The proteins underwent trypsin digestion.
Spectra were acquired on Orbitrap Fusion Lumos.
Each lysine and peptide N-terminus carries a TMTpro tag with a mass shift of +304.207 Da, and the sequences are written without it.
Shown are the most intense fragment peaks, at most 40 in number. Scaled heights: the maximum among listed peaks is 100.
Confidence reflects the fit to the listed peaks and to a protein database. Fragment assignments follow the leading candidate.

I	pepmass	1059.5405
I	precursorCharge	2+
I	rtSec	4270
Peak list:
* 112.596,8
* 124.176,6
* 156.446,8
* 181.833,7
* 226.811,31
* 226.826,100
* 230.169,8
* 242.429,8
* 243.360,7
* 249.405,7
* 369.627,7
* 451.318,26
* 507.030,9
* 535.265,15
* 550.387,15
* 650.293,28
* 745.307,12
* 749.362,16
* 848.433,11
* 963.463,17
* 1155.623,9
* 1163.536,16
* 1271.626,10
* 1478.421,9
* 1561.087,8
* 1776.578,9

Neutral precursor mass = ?
In daltons, 2117.066, from (m/z − 1.00728) × 2.

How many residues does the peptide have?
13 residues in total.

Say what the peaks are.
y1 451.32; b2 535.27; y2 550.39; b3 650.29; b4 749.36; b5 848.43; b6 963.46; y7 1155.62; b8 1163.54

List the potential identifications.
DDDVVDAEFEEVK
Conf.: 0.99
Lower-ranked matches: -

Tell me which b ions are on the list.
b2, b3, b4, b5, b6 and b8.